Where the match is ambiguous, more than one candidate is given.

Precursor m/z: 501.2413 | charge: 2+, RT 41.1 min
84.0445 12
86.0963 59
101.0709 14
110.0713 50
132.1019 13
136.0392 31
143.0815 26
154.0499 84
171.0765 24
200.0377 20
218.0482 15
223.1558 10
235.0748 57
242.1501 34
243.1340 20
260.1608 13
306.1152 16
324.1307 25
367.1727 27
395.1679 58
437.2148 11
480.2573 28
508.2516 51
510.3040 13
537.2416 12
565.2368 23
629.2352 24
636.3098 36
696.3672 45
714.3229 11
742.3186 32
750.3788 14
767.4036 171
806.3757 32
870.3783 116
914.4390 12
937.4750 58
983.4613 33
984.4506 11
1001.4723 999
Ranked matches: {"SM(+15.99)AGEHIQL": "99%"}
Modifications: oxidation on M2; Calculated monoisotopic mass: 1000.4648 Da; Error: +3.3 ppm; Explained intensity: 83%; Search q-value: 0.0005; From protein: 4-trimethylaminobutyraldehyde dehydrogenase (ALDH9A1, P49189); Residues: 126-134
Annotation: 1001.4723 is precursor, 767.4036 is y7, 870.3783 is b8, 86.0963 is L/I immonium, 395.1679 is int(AGEH), 235.0748 is b2, 508.2516 is int(EHIQ), 110.0713 is H immonium, 696.3672 is y6, 242.1501 is y2-H2O, 742.3186 is b7, 806.3757 is b8-CH4SO, 324.1307 is int(GEH), 629.2352 is b6, 171.0765 is b2-CH4SO, 565.2368 is b6-CH4SO, 243.1340 is y2-NH3, 306.1152 is b3, 101.0709 is Q immonium, 750.3788 is y7-NH3, 510.3040 is y4, 132.1019 is y1, 260.1608 is y2, 84.0445 is E-H2O immonium, 914.4390 is y8, 437.2148 is int(GEHI), 714.3229 is a7

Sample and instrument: The material is from Homo sapiens. Conditions of this sample: run type: fraction series; strain: SK-N-MC expressing HLA-A*02:01; material: cells; health: Ewing sarcoma; treatment: untreated; extract: HLA class I peptides (bb7.2 immunoprecipitation); fraction: 9. Protease treatment was omitted before the peptides were measured. MS instrument: Orbitrap Fusion.